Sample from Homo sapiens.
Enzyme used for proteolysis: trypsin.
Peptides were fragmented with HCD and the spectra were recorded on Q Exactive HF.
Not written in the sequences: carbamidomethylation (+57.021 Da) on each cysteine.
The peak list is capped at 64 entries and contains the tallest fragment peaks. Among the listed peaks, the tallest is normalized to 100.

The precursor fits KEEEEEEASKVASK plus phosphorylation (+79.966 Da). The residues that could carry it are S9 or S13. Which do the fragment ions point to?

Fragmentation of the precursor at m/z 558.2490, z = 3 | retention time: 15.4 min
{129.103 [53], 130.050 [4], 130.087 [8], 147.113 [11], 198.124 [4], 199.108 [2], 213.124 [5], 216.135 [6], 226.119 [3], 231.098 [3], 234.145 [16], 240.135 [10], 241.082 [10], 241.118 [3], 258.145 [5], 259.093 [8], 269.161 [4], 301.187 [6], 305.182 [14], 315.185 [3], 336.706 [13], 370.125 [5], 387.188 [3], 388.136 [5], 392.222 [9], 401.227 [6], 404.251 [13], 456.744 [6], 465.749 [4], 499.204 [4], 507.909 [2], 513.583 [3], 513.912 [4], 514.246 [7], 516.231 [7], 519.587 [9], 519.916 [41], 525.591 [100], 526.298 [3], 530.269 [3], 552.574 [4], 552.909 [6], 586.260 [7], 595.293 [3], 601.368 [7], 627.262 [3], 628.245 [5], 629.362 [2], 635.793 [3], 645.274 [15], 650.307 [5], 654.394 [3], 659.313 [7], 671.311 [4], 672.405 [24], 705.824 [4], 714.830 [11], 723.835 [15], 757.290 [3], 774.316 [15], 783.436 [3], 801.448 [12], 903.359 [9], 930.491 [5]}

A modification at S9 accounts for y2 at 234.145, y3 at 305.182 and y4 at 404.251, whereas one at S13 does not. Site assignment: S9 (KEEEEEEAS[Phospho]KVASK).

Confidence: 99%
Fragment annotation: {"147.113": "y1 +K", "234.145": "y2 +S", "305.182": "y3 +A", "404.251": "y4 +V", "258.145": "b2 +KE", "387.188": "b3 +E", "516.231": "b4 +E", "645.274": "b5 +E", "774.316": "b6 +E", "903.359": "b7 +E", "129.103": "y1-H2O", "130.087": "y1-NH3", "216.135": "y2-H2O", "601.368": "y6-H3PO4", "301.187": "y6-H3PO4 2+", "672.405": "y7-H3PO4", "336.706": "y7-H3PO4 2+", "801.448": "y8-H3PO4", "401.227": "y8-H3PO4 2+", "930.491": "y9-H3PO4", "465.749": "y9-H3PO4 2+", "530.269": "y10-H3PO4 2+", "659.313": "y12-H3PO4 2+", "723.835": "y13-H3PO4 2+", "240.135": "b2-H2O", "241.118": "b2-NH3", "499.204": "b4-NH3", "627.262": "b5-H2O", "628.245": "b5-NH3", "757.290": "b6-NH3", "586.260": "b10-H3PO4 2+", "635.793": "b11-H3PO4 2+", "671.311": "b12-H3PO4 2+", "714.830": "b13-H3PO4 2+", "525.591": "prec-H3PO4 3+", "552.574": "prec-NH3 3+", "231.098": "int(EE-CO)", "241.082": "int(EE-H2O)", "259.093": "int(EE)", "370.125": "int(EEE-H2O)", "388.136": "int(EEE)", "552.909": "prec-NH3 3+ 13C"}